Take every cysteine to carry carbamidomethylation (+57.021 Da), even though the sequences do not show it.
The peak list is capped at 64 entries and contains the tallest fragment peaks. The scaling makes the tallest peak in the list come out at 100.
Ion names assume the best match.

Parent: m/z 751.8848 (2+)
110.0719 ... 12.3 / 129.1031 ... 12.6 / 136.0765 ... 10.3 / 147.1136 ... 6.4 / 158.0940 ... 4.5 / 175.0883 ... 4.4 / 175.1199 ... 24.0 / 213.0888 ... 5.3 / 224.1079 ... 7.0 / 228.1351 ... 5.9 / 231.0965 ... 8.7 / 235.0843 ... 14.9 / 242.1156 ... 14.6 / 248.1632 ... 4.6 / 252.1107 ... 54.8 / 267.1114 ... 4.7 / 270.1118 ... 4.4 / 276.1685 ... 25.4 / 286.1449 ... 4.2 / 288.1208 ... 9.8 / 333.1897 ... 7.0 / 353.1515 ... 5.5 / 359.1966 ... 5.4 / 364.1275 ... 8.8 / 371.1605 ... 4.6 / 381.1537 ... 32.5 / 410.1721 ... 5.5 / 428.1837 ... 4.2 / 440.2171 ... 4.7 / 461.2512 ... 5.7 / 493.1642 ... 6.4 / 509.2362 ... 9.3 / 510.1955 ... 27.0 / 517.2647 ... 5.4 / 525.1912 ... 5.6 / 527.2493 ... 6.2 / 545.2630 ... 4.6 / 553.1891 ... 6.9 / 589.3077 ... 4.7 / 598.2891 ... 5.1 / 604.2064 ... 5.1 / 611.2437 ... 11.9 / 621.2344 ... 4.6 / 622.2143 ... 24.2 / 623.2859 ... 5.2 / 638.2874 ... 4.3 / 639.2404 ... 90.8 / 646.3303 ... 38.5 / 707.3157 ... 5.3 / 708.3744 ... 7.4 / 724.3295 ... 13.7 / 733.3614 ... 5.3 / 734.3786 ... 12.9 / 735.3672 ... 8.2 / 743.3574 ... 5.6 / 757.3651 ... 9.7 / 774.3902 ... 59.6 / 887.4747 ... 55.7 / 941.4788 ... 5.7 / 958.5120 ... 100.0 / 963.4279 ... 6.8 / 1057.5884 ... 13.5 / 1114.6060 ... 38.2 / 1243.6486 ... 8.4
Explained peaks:
175.1199  y1 +R
276.1685  y2 +T
333.1897  y3 +G
461.2512  y4 +Q
589.3077  y5 +Q
646.3303  y6 +G
774.3902  y7 +Q
887.4747  y8 +I
958.5120  y9 +A
1057.5884  y10 +V
1114.6060  y11 +G
1243.6486  y12 +E
545.2630  b6
158.0940  y1-17
757.3651  y7-17
941.4788  y9-17
242.1156  b3-18
371.1605  b4-18
428.1837  b5-18
527.2493  b6-18
598.2891  b7-18
517.2647  a6
228.1351  int(GVA)
270.1118  int(TEG-18)
288.1208  int(TEG)
Best hit: ASTEGVAIQGQQGTR (very strong, 99%)
Modified residues: none | Formula: C60H103N21O24 | Calculated mass: 1501.7485 Da | Precursor mass error: +4.4 ppm | Backbone bonds with an ion: 12 of 14 | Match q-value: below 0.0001 | Species: Homo sapiens | Observed mass: 1501.755 Da

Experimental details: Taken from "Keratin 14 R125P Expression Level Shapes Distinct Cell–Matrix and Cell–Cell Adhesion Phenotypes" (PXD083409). Source species: Homo sapiens. The sample: material: integrin adhesion complexes from keratinocytes; time: 72 h culture; extract: DTBP-crosslinked integrin adhesion complex isolation, in-gel trypsin digestion. The proteins were cleaved with trypsin. Spectra from Q Exactive HF.